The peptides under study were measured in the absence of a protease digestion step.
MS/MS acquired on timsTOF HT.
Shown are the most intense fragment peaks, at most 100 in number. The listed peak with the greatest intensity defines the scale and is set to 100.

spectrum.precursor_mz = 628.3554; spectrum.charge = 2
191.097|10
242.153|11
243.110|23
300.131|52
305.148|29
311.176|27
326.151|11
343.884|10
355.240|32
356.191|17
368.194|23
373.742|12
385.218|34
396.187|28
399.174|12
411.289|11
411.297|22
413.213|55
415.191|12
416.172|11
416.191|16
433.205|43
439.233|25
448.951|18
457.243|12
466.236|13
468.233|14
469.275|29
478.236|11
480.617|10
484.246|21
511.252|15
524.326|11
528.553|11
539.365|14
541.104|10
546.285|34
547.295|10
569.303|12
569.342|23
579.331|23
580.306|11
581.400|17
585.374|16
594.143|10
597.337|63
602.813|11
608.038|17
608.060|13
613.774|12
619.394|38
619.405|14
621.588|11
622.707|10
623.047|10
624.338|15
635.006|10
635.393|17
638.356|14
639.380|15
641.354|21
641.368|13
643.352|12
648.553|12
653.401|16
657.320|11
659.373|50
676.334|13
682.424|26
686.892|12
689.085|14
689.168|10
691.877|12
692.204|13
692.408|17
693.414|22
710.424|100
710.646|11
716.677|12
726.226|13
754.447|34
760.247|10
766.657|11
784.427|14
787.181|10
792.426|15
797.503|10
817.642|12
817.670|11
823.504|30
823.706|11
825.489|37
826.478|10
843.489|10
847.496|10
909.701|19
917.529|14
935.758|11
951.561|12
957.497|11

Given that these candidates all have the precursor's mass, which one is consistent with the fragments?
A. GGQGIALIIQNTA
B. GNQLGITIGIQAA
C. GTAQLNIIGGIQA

Answer: A

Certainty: 0.99
Assignments:
b_3	243.110
b_4	300.131
y_3	305.148
internal IQN	356.191
a_5	385.218
b_5-NH3	396.187
internal IALI	411.297
b_5	413.213
y_4-H2O	415.191
y_4-NH3	416.172
y_4	433.205
internal IQNT	457.243
b_6-H2O	466.236
internal IIQN	469.275
b_6	484.246
y_5	546.285
a_7	569.342
b_7-H2O	579.331
b_7-NH3	580.306
b_7	597.337
y_6-H2O	641.368
y_6	659.373
a_8	682.424
b_8-H2O	692.408
b_8	710.424
y_7-H2O	754.447
b_9	823.504
y_8-H2O	825.489
y_8-NH3	826.478
y_8	843.489
b_10	951.561